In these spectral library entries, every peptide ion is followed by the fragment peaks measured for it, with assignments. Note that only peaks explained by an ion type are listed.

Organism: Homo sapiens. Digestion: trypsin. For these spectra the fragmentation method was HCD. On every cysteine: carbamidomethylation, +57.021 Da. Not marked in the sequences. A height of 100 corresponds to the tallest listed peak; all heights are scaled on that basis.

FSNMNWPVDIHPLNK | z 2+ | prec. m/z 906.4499
1) {110.073, 4%} = imm. H
2) {120.082, 12%} = imm. F
3) {129.104, 9%} = y(1)-H2O
4) {147.114, 4%} = y(1)
5) {159.094, 9%} = imm. W
6) {246.094, 5%} = NM internal
7) {261.159, 15%} = y(2)
8) {331.144, 10%} = b(3)-H2O
9) {349.153, 18%} = b(3)
10) {471.299, 52%} = y(4)
11) {562.304, 19%} = PVDIH internal
12) {577.211, 9%} = b(5)-NH3
13) {608.357, 14%} = y(5)
14) {721.439, 11%} = y(6)
15) {763.294, 13%} = b(6)-NH3
16) {780.323, 12%} = b(6)
17) {836.470, 10%} = y(7)
18) {1032.593, 100%} = y(9)
19) {1218.672, 17%} = y(10)
20) {1315.677, 5%} = y(11)-NH3
21) {1332.708, 15%} = y(11)
22) {1341.625, 8%} = b(11)
Reliability: 99%